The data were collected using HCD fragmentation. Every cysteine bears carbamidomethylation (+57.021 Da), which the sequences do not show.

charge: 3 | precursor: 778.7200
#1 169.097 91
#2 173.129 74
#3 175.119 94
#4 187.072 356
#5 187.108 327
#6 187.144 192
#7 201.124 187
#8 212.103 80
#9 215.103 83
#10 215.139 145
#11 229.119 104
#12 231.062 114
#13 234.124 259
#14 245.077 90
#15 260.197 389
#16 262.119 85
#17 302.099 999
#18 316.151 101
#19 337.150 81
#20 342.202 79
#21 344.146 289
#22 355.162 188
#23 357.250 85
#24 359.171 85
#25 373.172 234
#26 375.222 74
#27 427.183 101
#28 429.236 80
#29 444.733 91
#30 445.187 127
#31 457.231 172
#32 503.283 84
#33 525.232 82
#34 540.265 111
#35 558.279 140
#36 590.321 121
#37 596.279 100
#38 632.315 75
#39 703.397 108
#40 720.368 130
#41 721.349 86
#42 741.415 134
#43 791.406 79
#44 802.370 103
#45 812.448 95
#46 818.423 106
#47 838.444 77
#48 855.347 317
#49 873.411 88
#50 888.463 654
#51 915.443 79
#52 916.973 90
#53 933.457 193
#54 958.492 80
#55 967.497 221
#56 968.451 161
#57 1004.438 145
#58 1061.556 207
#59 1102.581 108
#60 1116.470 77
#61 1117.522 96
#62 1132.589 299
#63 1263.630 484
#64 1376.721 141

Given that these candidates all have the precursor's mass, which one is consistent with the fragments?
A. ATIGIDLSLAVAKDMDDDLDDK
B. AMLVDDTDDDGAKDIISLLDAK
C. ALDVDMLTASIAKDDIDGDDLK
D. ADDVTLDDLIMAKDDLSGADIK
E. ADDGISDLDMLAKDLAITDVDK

ADDVTLDDLIMAKDDLSGADIK (D).

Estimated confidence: 99%
Peak identities: b3 (302.099), y12 (1263.630), y2 (260.197), b2 (187.072), int. DV-CO (187.108), y11 (1132.589), int. LDD (344.146), int. DLSG (373.172), y18++ (967.497), y10 (1061.556), y9 (933.457), int. TL-CO (187.144), int. VT (201.124), int. LDDL (457.231), int. TL (215.139), y13 (1376.721), y11-NH3++ (558.279), y6 (590.321), int. DD (231.062), y7 (703.397), y8 (818.423), int. LD (229.119), int. DVT (316.151), y17++ (916.973), y5 (503.283), int. DV (215.103), y4-NH3 (429.236), y18-H2O++ (958.492), y9-H2O (915.443), int. DLI (342.202), y12++ (632.315), int. VT-CO (173.129), y3 (375.222)